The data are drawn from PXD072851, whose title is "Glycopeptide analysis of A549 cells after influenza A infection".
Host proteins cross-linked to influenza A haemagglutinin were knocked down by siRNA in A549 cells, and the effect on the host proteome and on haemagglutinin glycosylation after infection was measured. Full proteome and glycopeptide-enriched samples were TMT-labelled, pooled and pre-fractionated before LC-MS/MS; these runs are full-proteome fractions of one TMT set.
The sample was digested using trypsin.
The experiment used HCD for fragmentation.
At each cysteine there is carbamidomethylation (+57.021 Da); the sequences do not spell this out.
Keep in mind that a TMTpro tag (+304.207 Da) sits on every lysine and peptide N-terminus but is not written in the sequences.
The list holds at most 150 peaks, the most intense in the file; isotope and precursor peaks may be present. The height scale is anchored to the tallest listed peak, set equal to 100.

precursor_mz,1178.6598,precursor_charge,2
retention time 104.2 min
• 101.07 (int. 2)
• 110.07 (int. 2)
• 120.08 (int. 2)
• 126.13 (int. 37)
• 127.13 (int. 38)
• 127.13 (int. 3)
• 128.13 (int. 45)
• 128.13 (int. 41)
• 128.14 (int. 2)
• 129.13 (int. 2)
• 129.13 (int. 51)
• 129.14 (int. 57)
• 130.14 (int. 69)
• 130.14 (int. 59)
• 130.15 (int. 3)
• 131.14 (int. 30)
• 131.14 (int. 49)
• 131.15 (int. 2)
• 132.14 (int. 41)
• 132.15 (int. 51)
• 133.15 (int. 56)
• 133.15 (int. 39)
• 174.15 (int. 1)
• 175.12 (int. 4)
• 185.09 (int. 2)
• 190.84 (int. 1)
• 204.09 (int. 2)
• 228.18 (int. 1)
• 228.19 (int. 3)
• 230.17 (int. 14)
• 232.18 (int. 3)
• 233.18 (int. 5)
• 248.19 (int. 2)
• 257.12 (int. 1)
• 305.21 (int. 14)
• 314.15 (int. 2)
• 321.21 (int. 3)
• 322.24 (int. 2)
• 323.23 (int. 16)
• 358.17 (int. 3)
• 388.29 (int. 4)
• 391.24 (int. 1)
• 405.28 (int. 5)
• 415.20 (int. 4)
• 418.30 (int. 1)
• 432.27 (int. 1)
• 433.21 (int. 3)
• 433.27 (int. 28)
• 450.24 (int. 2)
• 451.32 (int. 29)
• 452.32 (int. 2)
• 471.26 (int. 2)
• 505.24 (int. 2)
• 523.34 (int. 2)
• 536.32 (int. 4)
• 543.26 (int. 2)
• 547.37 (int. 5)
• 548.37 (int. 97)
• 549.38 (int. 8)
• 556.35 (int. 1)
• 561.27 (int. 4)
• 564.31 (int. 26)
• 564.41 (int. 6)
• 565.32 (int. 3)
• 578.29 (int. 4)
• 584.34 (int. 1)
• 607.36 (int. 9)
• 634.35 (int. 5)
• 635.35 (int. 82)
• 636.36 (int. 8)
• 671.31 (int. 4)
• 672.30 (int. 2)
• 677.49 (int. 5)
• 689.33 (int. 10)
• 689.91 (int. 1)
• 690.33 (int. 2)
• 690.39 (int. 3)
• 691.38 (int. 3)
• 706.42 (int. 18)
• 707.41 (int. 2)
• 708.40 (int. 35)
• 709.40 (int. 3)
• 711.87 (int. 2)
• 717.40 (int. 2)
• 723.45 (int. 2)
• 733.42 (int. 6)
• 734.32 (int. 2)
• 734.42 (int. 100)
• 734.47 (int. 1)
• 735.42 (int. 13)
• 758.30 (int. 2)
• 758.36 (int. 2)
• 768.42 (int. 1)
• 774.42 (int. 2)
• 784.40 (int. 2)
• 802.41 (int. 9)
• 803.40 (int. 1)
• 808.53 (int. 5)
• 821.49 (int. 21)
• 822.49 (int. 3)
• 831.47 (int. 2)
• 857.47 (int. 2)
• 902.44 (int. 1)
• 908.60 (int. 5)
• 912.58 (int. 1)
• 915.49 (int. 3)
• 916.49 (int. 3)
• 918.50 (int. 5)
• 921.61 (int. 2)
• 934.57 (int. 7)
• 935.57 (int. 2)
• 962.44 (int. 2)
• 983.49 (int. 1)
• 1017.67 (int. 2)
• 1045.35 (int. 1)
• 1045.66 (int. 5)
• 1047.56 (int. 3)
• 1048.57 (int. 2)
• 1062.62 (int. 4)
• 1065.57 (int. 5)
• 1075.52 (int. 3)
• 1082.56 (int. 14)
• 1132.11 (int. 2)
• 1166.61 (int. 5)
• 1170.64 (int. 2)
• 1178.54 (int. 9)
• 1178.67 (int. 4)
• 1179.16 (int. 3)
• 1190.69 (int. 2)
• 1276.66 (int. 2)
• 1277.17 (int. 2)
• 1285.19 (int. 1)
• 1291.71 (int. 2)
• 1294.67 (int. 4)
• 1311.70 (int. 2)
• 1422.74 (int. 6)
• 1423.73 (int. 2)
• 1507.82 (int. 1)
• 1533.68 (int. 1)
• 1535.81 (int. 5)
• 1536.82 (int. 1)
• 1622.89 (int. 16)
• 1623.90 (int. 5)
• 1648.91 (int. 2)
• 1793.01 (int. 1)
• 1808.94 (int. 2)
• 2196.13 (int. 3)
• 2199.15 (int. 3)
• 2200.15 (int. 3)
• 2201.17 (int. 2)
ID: QMAVPSFTQQILCPK (0.99)
Modifications: only the fixed ones
Chemical formula: C93[13C]14H176N22[15N]4O28S2
Error: +4.7 ppm
Intensity explained: 85%
Backbone bonds with an ion: 14 of 14
Protein's organism: Homo sapiens
Observed mass: 2355.305 Da
Residues whose order the peaks leave open: none
Ions assigned:
ion	m/z
immonium Q	101.07
immonium F	120.08
tag reporter	126.13
tag reporter	127.13
tag reporter	127.13
tag reporter	128.13
tag reporter	128.13
tag reporter	128.14
tag reporter	129.13
tag reporter	129.13
tag reporter	129.14
tag reporter	130.14
tag reporter	130.14
tag reporter	130.15
tag reporter	131.14
tag reporter	131.14
tag reporter	131.15
tag reporter	132.14
tag reporter	132.15
tag reporter	133.15
tag reporter	133.15
int. PS	185.09
int. QQ	257.12
whole tag	305.21
int. TQQ	358.17
a1	405.28
int. PSFT	433.21
b1	433.27
y1	451.32
y1 iso1	452.32
int. TQQI	471.26
int. FTQQ	505.24
a2	536.32
y2	548.37
y2 iso1	549.38
int. PSFTQ	561.27
b2	564.31
b2 iso1	565.32
a3	607.36
b3	635.35
b3 iso1	636.36
int. PSFTQQ	689.33
int. PSFTQQ iso1	690.33
y3-H2O	690.39
y3-NH3	691.38
a4	706.42
y3	708.40
y3 iso1	709.40
b4-NH3	717.40
b4	734.42
b4 iso1	735.42
y4	821.49
y4 iso1	822.49
b5	831.47
b6	918.50
y5	934.57
y5 iso1	935.57
b7-H2O	1047.56
b7-H2O iso1	1048.57
y6	1062.62
b7	1065.57
b8	1166.61
y7	1190.69
b9-H2O	1276.66
b9	1294.67
b10	1422.74
b10 iso1	1423.73
y10-H2O	1507.82
b11	1535.81
b11 iso1	1536.82
y11	1622.89
y11 iso1	1623.90
b12	1648.91
y13	1793.01
b13	1808.94